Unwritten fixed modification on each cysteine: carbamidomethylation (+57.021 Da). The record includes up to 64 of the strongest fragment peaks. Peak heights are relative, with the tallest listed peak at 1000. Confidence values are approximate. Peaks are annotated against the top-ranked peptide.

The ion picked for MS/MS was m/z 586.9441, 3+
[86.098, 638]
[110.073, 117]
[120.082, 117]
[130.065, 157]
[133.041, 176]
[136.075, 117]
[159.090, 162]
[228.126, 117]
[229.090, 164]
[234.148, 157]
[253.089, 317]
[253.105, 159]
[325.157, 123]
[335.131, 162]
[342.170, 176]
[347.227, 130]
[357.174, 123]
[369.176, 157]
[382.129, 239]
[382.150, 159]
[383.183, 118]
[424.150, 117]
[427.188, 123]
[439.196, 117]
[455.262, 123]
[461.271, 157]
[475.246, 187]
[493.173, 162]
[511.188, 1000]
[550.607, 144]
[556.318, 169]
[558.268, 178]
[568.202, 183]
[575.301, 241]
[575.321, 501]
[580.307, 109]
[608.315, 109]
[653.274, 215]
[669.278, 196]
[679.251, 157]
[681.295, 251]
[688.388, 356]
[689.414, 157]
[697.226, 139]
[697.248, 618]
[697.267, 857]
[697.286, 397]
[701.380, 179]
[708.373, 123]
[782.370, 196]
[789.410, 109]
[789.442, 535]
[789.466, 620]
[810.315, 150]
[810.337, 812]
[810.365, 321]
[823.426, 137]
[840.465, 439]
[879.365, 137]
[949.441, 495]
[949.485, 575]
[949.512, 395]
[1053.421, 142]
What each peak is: y2 = 234.148 | y3 = 347.227 | y4 = 461.271 | y5 = 575.321 | y6 = 688.388 | y7 = 789.442 | y8 = 949.485 | y8^2 = 475.246 | b2 = 253.089 | b3 = 382.129 | b4 = 511.188 | b5 = 697.267 | b6 = 810.337 | b4-H2O = 493.173 | b5-H2O = 679.251 | b8-H2O = 1053.421 | internal-NN = 229.090 | internal-INNI = 455.262 | immonium L/I = 86.098 | immonium H = 110.073 | immonium C(cam) = 133.041 | immonium W = 159.090
Top candidate: DHEEWICTINNISK
Conf.: very high, 99%
Modifications: only the fixed ones | Molecular formula: C75H115N21O26S | Calculated mass: 1757.8043 Da | Mass error: +3.5 ppm | Cleavages seen: 11 of 13 | Protein: DCC-interacting protein 13-alpha (APPL1, Q9UKG1) | Position in protein: 362-375 | Taxon: Homo sapiens | Precursor neutral mass: 1757.810 Da

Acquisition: The origin of the sample is Homo sapiens. Tryptic digest of 4 µg cell lysate injected directly on a 2 m, 100 µm i.d. monolithic silica C18 capillary column; 8 h gradient at 500 nL/min; TripleTOF 5600; UniProt search, 1% FDR. The proteins had been digested by trypsin. Data acquired on TripleTOF 5600.